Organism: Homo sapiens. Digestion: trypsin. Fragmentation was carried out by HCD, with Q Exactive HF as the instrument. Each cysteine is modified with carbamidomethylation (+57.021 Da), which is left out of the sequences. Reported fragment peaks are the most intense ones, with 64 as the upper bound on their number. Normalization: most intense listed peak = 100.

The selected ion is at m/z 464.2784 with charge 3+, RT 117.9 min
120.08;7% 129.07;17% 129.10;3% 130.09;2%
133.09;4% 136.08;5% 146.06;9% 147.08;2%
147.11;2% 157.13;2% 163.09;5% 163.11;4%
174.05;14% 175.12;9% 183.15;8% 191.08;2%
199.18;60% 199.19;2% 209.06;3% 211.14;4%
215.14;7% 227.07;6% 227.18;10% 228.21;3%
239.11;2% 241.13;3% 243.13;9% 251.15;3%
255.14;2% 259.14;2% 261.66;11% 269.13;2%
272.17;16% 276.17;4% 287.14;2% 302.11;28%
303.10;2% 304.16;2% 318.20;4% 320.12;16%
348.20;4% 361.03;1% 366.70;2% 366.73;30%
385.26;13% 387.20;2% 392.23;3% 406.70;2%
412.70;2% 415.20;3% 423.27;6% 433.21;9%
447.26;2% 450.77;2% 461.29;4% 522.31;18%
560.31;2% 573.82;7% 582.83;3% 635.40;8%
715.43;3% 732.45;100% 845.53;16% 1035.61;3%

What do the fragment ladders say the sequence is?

The precursor, m/z 464.2784 with charge state 3+, has neutral mass 1389.813 Da.

Take water plus a proton (19.018) as the start and read the y series from the C-terminus:
y1 175.12: +156.10 = R
y2 272.17: +97.05 = P
y3 385.26: +113.09 = L/I
y4 522.31: +137.05 = H
y5 635.40: +113.09 = L/I
y6 732.45: +97.05 = P
y7 845.53: +113.08 = L/I
y8 1035.61: +190.08 = W(+3.99)
Difference between MH+ and the last y ion: 355.21 = an unresolved gap

Combined: (355.21 Da)W(+3.99)LPLHLPR. These steps give only the mass of each gap. L = Leu or Ile.

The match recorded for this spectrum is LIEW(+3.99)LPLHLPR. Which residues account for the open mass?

The gap of 355.21 is LIE, calculated 355.211.
Whole peptide: calculated 1389.813 Da, measured 1389.813.

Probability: 90%
Peak annotations:
mz,ion
175.12,y1
183.15,internal LP-CO
199.18,a2
211.14,internal LP
215.14,internal IE-CO
227.18,b2
243.13,internal IE
251.15,internal LH
255.14,y2-NH3
261.66,y4++
272.17,y2
276.17,internal W(+3.99)L-CO
302.11,internal EW(+3.99)-H2O
304.16,internal W(+3.99)L
318.20,y5++
320.12,internal EW(+3.99)
348.20,internal PLH
366.73,y6++
385.26,y3
415.20,internal IEW(+3.99)-H2O
423.27,y7++
433.21,internal IEW(+3.99)
461.29,internal LPLH
522.31,y4
573.82,y9-H2O++
582.83,y9++
635.40,y5
715.43,y6-NH3
732.45,y6
845.53,y7
1035.61,y8